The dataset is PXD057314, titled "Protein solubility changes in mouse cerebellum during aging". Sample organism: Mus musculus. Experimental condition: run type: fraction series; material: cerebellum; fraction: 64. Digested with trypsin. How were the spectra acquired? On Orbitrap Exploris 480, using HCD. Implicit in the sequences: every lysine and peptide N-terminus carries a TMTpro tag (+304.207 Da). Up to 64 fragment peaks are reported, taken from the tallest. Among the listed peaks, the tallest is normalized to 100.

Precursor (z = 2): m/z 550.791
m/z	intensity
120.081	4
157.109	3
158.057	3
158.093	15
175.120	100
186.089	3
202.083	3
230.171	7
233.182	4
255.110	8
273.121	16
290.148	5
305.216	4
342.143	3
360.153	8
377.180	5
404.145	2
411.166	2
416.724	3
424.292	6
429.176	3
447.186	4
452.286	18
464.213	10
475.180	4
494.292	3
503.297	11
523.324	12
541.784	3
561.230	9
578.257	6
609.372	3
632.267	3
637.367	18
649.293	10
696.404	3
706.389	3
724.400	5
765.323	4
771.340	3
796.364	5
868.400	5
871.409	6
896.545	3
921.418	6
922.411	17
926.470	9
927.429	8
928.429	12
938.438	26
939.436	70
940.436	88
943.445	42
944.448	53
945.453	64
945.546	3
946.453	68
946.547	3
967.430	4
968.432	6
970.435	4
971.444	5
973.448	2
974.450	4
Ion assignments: 175.120 (y(1) +R), 290.148 (y(2) +D), 377.180 (y(3) +S), 464.213 (y(4) +S), 578.257 (y(5) +N), 649.293 (y(6) +A), 452.286 (b(1) +F), 523.324 (b(2) +A), 637.367 (b(3) +N), 724.400 (b(4) +S), 157.109 (y(1)-H2O), 158.093 (y(1)-NH3), 273.121 (y(2)-NH3), 360.153 (y(3)-NH3), 447.186 (y(4)-NH3), 561.230 (y(5)-NH3), 632.267 (y(6)-NH3), 706.389 (b(4)-H2O), 424.292 (a(1)), 609.372 (a(3)), 696.404 (a(4)), 541.784 (parent-H2O++), 404.145 (internal NSSD), 120.081 (imm F), 305.216 (cleaved tag)
Proposed peptide: FANSSDR
Estimated confidence: 0.99
Other possibilities: n/a
Modifications: only the fixed ones
Chemical formula: C40[13C]7H74N12[15N]2O16
Backbone bonds with an ion: 6 of 6
Residues the ladder does not order: none